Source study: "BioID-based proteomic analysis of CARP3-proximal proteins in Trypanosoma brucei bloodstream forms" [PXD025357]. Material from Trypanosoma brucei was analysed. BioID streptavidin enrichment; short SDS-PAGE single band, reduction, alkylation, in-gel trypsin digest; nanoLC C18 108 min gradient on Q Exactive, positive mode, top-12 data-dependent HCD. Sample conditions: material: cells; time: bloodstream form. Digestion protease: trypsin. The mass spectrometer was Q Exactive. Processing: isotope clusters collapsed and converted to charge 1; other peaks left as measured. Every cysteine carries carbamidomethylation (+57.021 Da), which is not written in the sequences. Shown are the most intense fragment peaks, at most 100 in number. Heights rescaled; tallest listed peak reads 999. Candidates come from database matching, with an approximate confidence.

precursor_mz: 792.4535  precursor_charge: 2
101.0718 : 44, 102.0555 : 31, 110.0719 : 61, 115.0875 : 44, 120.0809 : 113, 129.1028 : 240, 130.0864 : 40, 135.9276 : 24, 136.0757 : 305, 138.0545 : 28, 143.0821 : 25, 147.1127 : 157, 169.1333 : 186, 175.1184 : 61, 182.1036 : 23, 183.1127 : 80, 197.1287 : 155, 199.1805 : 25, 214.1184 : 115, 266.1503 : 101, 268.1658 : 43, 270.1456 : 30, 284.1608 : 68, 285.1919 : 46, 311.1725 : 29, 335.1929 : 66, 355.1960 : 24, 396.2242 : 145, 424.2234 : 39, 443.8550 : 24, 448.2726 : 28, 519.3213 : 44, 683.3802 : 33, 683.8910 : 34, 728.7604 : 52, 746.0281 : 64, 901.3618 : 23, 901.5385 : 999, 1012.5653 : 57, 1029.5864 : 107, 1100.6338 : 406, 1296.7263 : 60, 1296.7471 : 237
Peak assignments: {"y9": 901.5385, "y11": 1100.6338, "y1-H2O": 129.1028, "y13": 1296.7471, "internal PV-CO": 169.1333, "y1": 147.1127, "internal PV": 197.1287, "internal PVAQ": 396.2242, "y10": 1029.5864, "internal SPV-H2O": 266.1503, "b2-H2O": 183.1127, "internal SPV": 284.1608, "y3": 335.1929, "y10-NH3": 1012.5653, "y5": 519.3213, "imm. Q": 101.0718, "internal PVA": 268.1658, "y1-NH3": 130.0864, "y14-NH3^2": 683.8910, "b7": 683.3802, "b3-H2O": 270.1456, "y4": 448.2726, "internal SPVA": 355.1960}
Ranked matches: {"ISSPVAQPSVVAISTK": "99%"}
Elemental formula: C70H122N18O23; Calculated monoisotopic mass: 1582.8930 Da; Precursor error: -0.4 ppm; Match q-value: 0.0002; Protein match: ADP-ribosylation factor GTPase activating protein, putative (Tb09.244.2540, Q38CW4); Protein positions: 167-182; Neutral mass: 1582.892 Da